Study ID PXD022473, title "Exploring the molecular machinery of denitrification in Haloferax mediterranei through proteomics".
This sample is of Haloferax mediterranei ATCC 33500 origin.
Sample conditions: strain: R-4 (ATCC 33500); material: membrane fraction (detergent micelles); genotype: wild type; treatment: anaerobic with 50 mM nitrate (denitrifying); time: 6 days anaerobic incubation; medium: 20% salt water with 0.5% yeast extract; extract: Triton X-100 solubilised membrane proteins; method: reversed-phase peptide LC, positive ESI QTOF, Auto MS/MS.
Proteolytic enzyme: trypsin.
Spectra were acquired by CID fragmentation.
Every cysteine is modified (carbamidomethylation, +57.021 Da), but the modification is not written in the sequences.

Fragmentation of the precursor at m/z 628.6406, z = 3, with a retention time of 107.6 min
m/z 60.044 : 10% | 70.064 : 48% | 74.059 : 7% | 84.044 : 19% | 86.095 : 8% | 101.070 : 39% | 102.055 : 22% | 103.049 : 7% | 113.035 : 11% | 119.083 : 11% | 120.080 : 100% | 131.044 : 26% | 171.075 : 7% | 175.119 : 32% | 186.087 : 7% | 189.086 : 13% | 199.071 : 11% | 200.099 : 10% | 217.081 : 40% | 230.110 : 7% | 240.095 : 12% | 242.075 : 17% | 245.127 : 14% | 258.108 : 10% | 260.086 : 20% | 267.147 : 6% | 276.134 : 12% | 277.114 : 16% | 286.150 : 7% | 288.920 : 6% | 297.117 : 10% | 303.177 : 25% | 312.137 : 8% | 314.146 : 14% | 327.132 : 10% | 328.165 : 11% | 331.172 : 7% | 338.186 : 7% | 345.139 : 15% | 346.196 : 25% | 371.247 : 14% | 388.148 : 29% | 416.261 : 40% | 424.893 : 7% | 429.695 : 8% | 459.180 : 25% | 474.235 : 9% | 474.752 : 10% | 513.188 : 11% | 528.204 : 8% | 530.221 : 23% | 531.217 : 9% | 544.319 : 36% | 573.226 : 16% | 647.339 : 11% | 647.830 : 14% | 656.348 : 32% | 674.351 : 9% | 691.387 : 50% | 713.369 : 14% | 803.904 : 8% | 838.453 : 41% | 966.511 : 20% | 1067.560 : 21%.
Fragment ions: Imm-S = 60.044 | Imm-P = 70.064 | Imm-T = 74.059 | Imm-E-H2O = 84.044 | Imm-L/I = 86.095 | Imm-Q = 101.070 | Imm-E = 102.055 | a1 = 103.049 | Imm-F = 120.080 | b1 = 131.044 | y1 = 175.119 | int(AN) = 186.087 | int(EQ-H2O) = 240.095 | b2-H2O = 242.075 | int(PF) = 245.127 | int(EQ) = 258.108 | b2 = 260.086 | int(QF) = 276.134 | y2-NH3 = 286.150 | y2 = 303.177 | int(QAN) = 314.146 | y5 2+ = 346.196 | b3 = 388.148 | y3 = 416.261 | b4 = 459.180 | int(PFTQ) = 474.235 | y4 = 544.319 | b5 = 573.226 | y10-H2O 2+ = 647.339 | y10-NH3 2+ = 647.830 | y10 2+ = 656.348 | y5-NH3 = 674.351 | y5 = 691.387 | y11 2+ = 713.369 | y13-H2O 2+ = 803.904 | y6 = 838.453 | y7 = 966.511 | y8 = 1067.560
Putative peptide: [Carbamyl]-SEQANPFTQFFQLQR (leaning, 80%)